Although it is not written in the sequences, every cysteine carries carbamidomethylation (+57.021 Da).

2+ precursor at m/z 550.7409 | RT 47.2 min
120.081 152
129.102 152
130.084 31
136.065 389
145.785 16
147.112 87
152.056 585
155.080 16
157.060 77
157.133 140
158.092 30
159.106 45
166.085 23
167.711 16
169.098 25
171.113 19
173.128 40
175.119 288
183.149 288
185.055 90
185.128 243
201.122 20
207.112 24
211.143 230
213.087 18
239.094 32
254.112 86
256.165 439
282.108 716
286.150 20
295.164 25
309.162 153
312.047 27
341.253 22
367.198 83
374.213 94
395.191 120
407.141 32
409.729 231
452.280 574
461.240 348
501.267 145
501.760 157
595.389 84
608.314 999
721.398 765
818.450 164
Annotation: 175.119 y1, 374.213 y3, 608.314 y5, 721.398 y6, 818.450 y7, 409.729 y7^2+, 158.092 y1-NH3, 286.150 y2-NH3, 185.055 b2-H3PO4, 282.108 b3-H3PO4, 395.191 b4-H3PO4, 183.149 int PL-CO, 211.143 int PL, 213.087 int DP, 120.081 imm(F)
Ranking:
1) S[Phospho]DPLFSAQR	firm
Theoretical neutral mass: 1099.4699 Da | Mass error: -2.4 ppm | Share of listed intensity explained: 50% | Bond coverage: 5 of 8 | Protein: Set1/Ash2 histone methyltransferase complex subunit ASH2 (ASH2L, Q9UBL3) | Residues: 316-324 | Organism: Homo sapiens | Order taken from the database: S1-D2, F5-S6, A7-Q8

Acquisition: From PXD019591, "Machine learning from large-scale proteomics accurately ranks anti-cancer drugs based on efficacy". The sample was prepared from Homo sapiens. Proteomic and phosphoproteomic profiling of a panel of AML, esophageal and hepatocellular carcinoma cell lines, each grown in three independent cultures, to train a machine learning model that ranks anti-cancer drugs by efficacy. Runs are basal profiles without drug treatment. Proteolysis: trypsin. Acquisition instrument: Q Exactive Plus.